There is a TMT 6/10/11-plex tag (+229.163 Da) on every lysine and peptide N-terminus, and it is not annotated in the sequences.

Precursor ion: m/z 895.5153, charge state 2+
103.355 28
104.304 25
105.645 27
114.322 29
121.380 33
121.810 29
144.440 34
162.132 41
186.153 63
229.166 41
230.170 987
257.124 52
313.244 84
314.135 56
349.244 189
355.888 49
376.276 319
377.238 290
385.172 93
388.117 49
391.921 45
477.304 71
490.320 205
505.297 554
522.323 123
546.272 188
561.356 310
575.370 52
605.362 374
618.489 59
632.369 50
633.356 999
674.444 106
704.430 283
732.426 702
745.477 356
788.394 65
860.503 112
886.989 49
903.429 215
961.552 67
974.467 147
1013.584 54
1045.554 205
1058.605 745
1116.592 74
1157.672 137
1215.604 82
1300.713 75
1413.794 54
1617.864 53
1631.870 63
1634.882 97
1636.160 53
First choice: FQQVPTDALANK
Certainty: almost certain
Molecular formula: C75[13C]8H134N18[15N]2O23
Mass error: +1.2 ppm
Cleavages seen: 11 of 11
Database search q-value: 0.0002
Measured neutral mass: 1789.016 Da
Residues whose order the peaks leave open: none
Assignments: 376.276 [y1], 490.320 [y2], 561.356 [y3], 674.444 [y4], 745.477 [y5], 860.503 [y6], 961.552 [y7], 1058.605 [y8], 1157.672 [y9], 1413.794 [y11], 377.238 [b1], 505.297 [b2], 633.356 [b3], 732.426 [b4], 1045.554 [b7], 1116.592 [b8], 1300.713 [b10], 349.244 [a1], 477.304 [a2], 605.362 [a3], 704.430 [a4], 257.124 [int(QQ)], 314.135 [int(PTD)], 385.172 [int(PTDA)], 230.170 [intact tag]

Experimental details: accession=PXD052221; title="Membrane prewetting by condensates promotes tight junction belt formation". The sample analysed here came from Canis lupus familiaris. Experimental condition: strain: MDCK-II. The sample was digested using trypsin. Source instrument: Orbitrap Fusion Lumos.